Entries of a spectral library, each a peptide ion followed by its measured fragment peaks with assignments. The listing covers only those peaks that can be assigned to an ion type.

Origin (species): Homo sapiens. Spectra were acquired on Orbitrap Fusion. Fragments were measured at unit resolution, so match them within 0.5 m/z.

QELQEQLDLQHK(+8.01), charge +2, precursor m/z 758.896
137.1, 684 "y1-H2O+"
155.0, 229 "y1+"
230.1, 377 "a2+"
240.1, 561 "b2-H2O+"
258.0, 1000 "b2+"
274.1, 320 "y2-H2O+"
292.2, 614 "y2+"
353.1, 295 "b3-H2O+"
354.0, 315 "b3-NH3+"
371.1, 463 "b3+"
402.1, 224 "y3-H2O+"
420.2, 226 "y3+"
481.2, 275 "b4-H2O+"
482.2, 297 "b4-NH3+"
499.2, 262 "b4+"
533.3, 437 "y4+"
611.2, 220 "b5-NH3+"
648.4, 323 "y5+"
743.4, 151 "y6-H2O+"
744.3, 225 "y6-NH3+"
750.0, 956 "prec-H2O++"
761.4, 289 "y6+"
872.4, 255 "y7-NH3+"
873.5, 162 "y7-NH3+ isotope"
889.4, 292 "y7+"
890.4, 156 "y7+ isotope"
966.4, 225 "b8-H2O+"
1000.5, 179 "y8-H2O+"
1018.5, 616 "y8+"
1019.5, 155 "y8+ isotope"
1146.5, 238 "y9+"
1147.5, 213 "y9+ isotope"
1207.5, 177 "b10-H2O+"
1208.5, 177 "b10-NH3+"
1259.6, 351 "y10+"
1260.7, 186 "y10+ isotope"
Probability correct: 0.99